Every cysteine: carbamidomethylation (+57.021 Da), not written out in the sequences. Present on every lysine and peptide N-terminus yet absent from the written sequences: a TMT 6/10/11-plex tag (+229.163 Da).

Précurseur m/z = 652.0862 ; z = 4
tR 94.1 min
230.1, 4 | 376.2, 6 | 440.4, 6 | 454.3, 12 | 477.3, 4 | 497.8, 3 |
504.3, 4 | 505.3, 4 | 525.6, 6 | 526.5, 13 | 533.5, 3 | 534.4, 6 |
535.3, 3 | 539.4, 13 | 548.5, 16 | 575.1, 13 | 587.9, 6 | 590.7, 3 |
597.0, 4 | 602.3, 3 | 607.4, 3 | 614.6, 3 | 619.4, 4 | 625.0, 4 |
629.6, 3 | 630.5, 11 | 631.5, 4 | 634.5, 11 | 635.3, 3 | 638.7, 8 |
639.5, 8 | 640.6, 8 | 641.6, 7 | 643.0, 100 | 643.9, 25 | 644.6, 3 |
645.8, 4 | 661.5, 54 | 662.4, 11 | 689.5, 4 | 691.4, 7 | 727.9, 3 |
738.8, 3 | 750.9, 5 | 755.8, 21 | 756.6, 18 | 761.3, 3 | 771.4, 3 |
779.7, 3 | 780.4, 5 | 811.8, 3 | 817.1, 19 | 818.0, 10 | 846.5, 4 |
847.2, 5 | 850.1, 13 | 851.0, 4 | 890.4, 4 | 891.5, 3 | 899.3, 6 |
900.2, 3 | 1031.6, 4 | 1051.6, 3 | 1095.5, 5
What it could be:
- RNFMESTPEPRPNEWEK (prob. 99%)
Formula: C109[13C]8H179N29[15N]2O34S
Precursor error: -0.1 ppm
Intensity explained: 49%
Bond coverage: 8 of 16
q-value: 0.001
Protein: Band 4.1-like protein 2 (EPB41L2, O43491)
Residues: 653-669
Stretches of unproven order: R1-E5, S6-T7, P10-R11, P12-E14
Peak labels: 376.2 = y1, 505.3 = y2, 691.4 = y3, 1031.6 = y6, 643.0 = y8^2, 755.8 = y10^2, 850.1 = y12^2, 454.3 = b5^2, 1095.5 = b7, 548.5 = b7^2, 597.0 = b8^2, 661.5 = b9^2, 630.5 = b3-NH3, 539.4 = b7-H2O^2, 619.4 = a3, 631.5 = b3-NH3 13C

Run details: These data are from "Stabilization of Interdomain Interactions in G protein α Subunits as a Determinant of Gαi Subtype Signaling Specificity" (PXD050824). The biological source of the sample is Homo sapiens. The sample was digested using trypsin. MS/MS on Orbitrap Fusion, fragmentation by CID. Fragment m/z values are accurate only to about 0.5.